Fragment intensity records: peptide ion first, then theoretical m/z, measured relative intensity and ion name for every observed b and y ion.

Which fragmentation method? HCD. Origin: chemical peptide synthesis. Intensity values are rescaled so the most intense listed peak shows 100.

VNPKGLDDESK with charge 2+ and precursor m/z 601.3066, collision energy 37
147.113 16 y_1
214.119 25 b_2
234.145 40 y_2
363.187 11 y_3
446.225 20 y_8^2
478.214 18 y_4
494.751 47 y_9^2
496.288 2 b_5
551.772 7 y_10^2
593.241 13 y_5
609.372 1 b_6
706.325 8 y_6
763.347 100 y_7
891.442 25 y_8
968.468 1 b_9
988.495 45 y_9
1102.537 1 y_10

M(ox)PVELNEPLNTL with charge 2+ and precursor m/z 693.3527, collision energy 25
132.102 9 y_1
233.150 57 y_2
245.095 7 b_2
344.164 10 b_3
347.193 13 y_3
473.206 6 b_4
557.329 26 y_5
586.291 14 b_5
700.333 8 b_6
829.376 100 b_7
926.429 8 b_8
1039.513 44 b_9
1141.610 9 y_10
1153.556 24 b_10

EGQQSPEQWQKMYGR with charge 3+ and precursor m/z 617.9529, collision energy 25
175.119 2 y_1
187.071 1 b_2
232.140 2 y_2
315.130 4 b_3
327.673 3 y_5^2
391.703 2 y_6^2
395.204 3 y_3
443.188 2 b_4
484.742 4 y_7^2
526.244 4 y_4
530.221 2 b_5
548.771 6 y_8^2
613.293 4 y_9^2
654.339 3 y_5
661.819 100 y_10^2
705.335 70 y_11^2
756.316 1 b_7
769.364 22 y_12^2
782.398 2 y_6
833.394 2 y_13^2
861.904 2 y_14^2
968.477 2 y_7
1096.536 1 y_8

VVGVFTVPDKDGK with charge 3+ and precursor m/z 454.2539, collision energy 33
147.113 7 y_1
199.144 24 b_2
204.134 20 y_2
224.132 1 y_4^2
256.166 15 b_3
319.161 26 y_3
330.172 22 y_6^2
355.234 3 b_4
379.706 5 y_7^2
430.230 2 y_8^2
447.256 23 y_4
502.302 1 b_5
503.764 13 y_9^2
553.298 2 y_10^2
562.283 6 y_5
581.809 6 y_11^2
603.350 1 b_6
631.343 2 y_12^2
659.336 100 y_6
758.404 18 y_7
859.452 17 y_8
1006.520 11 y_9
1162.610 1 y_11

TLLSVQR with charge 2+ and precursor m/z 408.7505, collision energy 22
175.119 1 y_1
215.139 42 b_2
301.685 5 y_5^2
303.178 2 y_2
328.223 4 b_3
358.227 2 y_6^2
402.246 5 y_3
415.255 1 b_4
489.278 36 y_4
602.362 100 y_5
715.446 2 y_6

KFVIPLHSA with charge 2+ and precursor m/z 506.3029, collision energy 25
177.087 11 y_2
276.171 18 b_2
314.146 22 y_3
375.239 14 b_3
418.263 58 b_7^2
427.230 1 y_4
442.255 1 y_8^2
461.779 44 b_8^2
488.323 43 b_4
524.283 100 y_5
585.376 1 b_5
637.367 26 y_6
698.460 25 b_6
736.435 37 y_7
835.519 9 b_7
883.504 54 y_8

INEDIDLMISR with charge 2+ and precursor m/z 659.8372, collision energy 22
175.119 10 y_1
228.134 67 b_2
262.151 28 y_2
357.177 27 b_3
375.235 28 y_3
472.204 40 b_4
506.276 26 y_4
585.288 21 b_5
603.295 33 y_10^2
619.360 21 y_5
700.315 8 b_6
734.387 91 y_6
847.471 41 y_7
944.439 8 b_8
962.498 55 y_8
1091.540 100 y_9
1205.583 28 y_10